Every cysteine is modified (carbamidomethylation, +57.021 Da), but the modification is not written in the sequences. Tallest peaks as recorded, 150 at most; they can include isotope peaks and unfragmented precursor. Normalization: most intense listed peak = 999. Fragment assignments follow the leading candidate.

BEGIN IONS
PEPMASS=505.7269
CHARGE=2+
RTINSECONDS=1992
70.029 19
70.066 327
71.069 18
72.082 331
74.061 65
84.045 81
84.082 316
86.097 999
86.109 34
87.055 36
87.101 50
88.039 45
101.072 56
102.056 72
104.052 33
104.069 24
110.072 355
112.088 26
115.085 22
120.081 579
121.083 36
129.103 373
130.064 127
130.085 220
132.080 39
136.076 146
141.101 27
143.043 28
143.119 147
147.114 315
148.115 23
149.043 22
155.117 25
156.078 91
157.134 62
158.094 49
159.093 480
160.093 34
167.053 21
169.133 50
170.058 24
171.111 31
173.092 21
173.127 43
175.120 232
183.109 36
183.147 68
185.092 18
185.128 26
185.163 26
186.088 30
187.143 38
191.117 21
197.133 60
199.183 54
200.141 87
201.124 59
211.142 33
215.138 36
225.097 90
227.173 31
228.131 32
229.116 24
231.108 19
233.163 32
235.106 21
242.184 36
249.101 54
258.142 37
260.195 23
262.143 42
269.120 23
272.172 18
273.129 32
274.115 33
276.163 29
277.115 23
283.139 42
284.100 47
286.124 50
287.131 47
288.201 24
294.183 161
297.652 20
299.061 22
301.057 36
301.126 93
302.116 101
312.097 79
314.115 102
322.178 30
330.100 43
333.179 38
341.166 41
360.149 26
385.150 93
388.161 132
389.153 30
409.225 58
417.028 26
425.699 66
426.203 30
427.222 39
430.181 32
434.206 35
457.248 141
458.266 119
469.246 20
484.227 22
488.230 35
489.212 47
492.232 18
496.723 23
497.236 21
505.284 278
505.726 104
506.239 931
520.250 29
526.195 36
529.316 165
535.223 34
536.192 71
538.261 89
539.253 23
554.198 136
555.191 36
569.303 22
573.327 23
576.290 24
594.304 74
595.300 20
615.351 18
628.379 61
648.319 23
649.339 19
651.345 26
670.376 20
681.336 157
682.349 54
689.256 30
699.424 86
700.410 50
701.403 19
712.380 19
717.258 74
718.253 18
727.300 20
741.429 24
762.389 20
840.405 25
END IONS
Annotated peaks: -
Top candidate: unknown

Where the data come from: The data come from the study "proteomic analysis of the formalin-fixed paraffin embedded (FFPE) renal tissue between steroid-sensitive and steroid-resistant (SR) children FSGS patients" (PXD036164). Sampled organism(s): Homo sapiens. Sample details: material: kidney biopsy, formalin-fixed paraffin-embedded; clinical group: focal segmental glomerulosclerosis (children). Proteolysis: trypsin. Mass spectrometer: Q Exactive HF. Fragmentation method: HCD.